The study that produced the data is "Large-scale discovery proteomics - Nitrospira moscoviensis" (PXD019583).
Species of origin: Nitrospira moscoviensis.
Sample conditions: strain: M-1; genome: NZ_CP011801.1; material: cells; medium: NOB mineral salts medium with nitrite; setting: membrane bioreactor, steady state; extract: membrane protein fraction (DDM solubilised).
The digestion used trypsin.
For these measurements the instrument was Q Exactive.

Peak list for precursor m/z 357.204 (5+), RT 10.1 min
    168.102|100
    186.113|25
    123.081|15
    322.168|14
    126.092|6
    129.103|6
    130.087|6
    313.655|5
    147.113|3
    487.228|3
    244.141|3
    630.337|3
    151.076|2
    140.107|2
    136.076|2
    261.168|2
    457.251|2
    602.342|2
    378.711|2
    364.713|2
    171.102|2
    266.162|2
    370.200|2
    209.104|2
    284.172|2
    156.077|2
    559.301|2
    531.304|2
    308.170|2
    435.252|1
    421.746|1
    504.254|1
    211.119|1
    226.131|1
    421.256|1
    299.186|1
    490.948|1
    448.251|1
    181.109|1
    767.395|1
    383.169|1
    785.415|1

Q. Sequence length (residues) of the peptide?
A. Length: 15 residues.

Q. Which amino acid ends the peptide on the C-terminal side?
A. Lysine (K).

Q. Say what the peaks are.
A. 147.113 is y1 +K, 284.172 is y2 +H, 308.170 is y5²⁺ +PYA, 457.251 is y8²⁺ +AAR, 244.141 is b2 +RS, 487.228 is b4 +QD, 322.168 is b5²⁺ +R, 378.711 is b6²⁺ +I, 435.252 is b7²⁺ +L, 129.103 is y1-H2O, 130.087 is y1-NH3, 266.162 is y2-H2O, 226.131 is b2-H2O, 313.655 is b5-NH3²⁺, 370.200 is b6-NH3²⁺, 136.076 is immonium Y

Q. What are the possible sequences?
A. RSQDRILAARPYAHK
Certainty: 99%

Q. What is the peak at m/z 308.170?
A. That's y5²⁺ at m/z 308.170, in other words the last 5 residues (PYAHK), charge 2+.

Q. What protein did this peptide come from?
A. ATP synthase gamma chain (atpG, A0A0K2G6Y5), residues 34 to 48.

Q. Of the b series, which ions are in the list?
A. b2, b4, b5, b6 and b7.

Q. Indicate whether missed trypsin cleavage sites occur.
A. 2 left uncut: after R1 and R5.